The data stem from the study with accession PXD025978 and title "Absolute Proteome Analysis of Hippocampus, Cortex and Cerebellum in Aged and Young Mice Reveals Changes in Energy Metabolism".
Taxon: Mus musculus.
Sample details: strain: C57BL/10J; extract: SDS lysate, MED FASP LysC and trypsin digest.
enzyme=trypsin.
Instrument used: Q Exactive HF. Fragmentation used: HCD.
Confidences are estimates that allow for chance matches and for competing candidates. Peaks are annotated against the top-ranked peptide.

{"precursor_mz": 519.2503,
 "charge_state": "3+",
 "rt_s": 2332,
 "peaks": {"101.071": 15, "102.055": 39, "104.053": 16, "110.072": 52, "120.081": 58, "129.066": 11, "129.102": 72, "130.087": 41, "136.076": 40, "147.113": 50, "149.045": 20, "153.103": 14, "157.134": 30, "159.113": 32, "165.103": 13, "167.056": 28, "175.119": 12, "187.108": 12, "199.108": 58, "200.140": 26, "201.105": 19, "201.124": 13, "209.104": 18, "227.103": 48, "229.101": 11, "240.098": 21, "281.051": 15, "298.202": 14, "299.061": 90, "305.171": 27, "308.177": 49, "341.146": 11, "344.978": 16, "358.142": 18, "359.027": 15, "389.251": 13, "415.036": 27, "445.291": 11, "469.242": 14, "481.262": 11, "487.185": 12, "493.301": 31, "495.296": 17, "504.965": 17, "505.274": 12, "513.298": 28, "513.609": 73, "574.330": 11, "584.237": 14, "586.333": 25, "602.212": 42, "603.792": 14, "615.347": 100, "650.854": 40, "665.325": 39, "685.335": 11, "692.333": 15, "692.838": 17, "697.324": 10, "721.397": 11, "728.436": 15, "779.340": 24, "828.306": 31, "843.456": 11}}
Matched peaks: 102.055 is imm. E | 104.053 is imm. M | 129.102 is y1-H2O | 130.087 is y1-NH3 | 147.113 is y1 | 199.108 is a2 | 227.103 is b2 | 308.177 is y5²⁺ | 341.146 is internal PEN | 358.142 is internal EPM | 389.251 is y3 | 469.242 is internal PENK | 487.185 is internal EPME | 584.237 is b5 | 602.212 is internal PMEED | 615.347 is y5 | 665.325 is y11²⁺ | 728.436 is y6 | 828.306 is b7 | 843.456 is y7
Suggested sequence: PEPMEEDLPENKK, 0.99
Molecular formula: C66H106N16O25S
Monoisotopic mass: 1554.7236 Da
Share of listed intensity explained: 40%
Cleavages seen: 7 of 12